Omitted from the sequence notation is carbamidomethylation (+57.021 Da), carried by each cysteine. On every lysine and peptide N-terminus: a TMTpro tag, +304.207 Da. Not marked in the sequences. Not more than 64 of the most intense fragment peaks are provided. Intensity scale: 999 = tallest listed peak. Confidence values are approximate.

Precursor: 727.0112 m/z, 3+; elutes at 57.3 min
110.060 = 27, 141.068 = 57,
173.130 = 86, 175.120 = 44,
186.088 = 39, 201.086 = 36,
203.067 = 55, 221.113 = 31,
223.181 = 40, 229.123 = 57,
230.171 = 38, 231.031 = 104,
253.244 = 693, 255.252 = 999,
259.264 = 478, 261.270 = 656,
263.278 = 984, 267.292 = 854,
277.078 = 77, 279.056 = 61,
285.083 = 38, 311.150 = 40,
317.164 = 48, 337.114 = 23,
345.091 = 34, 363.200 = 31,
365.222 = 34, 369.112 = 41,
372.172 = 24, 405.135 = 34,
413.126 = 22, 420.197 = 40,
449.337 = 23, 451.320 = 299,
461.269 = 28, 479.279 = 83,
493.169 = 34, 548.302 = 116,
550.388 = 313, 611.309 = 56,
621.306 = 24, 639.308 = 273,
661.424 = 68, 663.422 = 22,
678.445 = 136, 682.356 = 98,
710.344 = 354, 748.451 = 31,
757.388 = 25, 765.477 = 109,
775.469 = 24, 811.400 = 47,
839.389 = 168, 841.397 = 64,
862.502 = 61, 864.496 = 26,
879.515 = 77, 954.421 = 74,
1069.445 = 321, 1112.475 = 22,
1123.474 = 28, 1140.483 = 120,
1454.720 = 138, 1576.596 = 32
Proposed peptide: SSCAEDDACNSQVK
How sure: 99%
Modifications: only the fixed ones
Chemical formula: C74[13C]14H145N21[15N]4O34S2
Calculated mass: 2178.0178 Da
Matched intensity: 30%
Bond coverage: 12 of 13
Protein match: LIM domain and actin binding 1 (Lima1, G3HX69)
Organism: Cricetulus griseus
Precursor neutral mass: 2178.012 Da
Peptide ends: one end was not made by the enzyme
Labelled peaks: 451.32 = y1+, 461.27 = b2-H2O+, 479.28 = b2+, 550.39 = y2+, 611.31 = a3+, 621.31 = b3-H2O+, 639.31 = b3+, 661.42 = y3-NH3+, 678.45 = y3+, 682.36 = a4+, 710.34 = b4+, 748.45 = y4-NH3+, 765.48 = y4+, 839.39 = b5+, 862.50 = y5-NH3+, 879.52 = y5+, 954.42 = b6+, 1069.45 = b7+, 1140.48 = b8+

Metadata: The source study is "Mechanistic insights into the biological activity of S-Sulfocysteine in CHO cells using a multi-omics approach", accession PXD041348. Sample origin: Cricetulus griseus. Experimental condition: run type: fraction series; strain: CHO-K1 GS; material: cells; extract: tryptic peptides, high pH reversed-phase fraction; fraction: fraction 1. Digestion enzyme: trypsin. Mass spectrometer used: timsTOF Pro.